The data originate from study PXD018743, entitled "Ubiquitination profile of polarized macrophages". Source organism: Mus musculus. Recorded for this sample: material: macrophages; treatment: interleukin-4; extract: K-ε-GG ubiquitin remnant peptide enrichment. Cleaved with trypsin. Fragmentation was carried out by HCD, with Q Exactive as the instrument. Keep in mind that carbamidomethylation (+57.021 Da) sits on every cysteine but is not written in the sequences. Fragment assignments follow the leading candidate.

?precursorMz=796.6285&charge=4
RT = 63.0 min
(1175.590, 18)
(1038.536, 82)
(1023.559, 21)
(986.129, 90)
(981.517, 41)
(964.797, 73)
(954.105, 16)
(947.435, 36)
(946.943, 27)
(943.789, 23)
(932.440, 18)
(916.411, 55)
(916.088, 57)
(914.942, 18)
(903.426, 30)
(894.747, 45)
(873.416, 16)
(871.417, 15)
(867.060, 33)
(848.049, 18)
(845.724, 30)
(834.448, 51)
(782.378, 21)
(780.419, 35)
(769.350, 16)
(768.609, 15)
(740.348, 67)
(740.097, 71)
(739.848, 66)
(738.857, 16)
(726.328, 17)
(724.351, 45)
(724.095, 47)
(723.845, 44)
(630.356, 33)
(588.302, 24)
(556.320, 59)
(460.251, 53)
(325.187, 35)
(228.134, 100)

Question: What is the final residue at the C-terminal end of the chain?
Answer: Arginine (R)

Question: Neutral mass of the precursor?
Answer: 3182.485 Da [(m/z − 1.00728) × 4].

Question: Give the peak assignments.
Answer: 460.25: y4+ | 630.36: y6+ +GL | 834.45: y8+ +GF | 981.52: y9+ +F | 1038.54: y10+ +G | 1175.59: y11+ +H | 588.30: y11++ | 738.86: y14++ +GPM(+15.99) | 782.38: y15++ +S | 903.43: y18++ +GGQ | 946.94: y19++ +S | 726.33: y21+++ +M(+15.99)H | 848.05: y24+++ +HLD | 867.06: y25+++ +G | 916.09: y26+++ +F | 986.13: y28+++ +PL | 739.85: y28++++ | 228.13: b2+ +IN | 325.19: b3+ +P | 914.94: y19-CH4SO++ | 740.10: y28++++ iso1 | 740.35: y28++++ iso2

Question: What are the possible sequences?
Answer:
  INPLFGHLDM(+15.99)HSGGQSGPM(+15.99)HGFGFGLPTSR, 0.99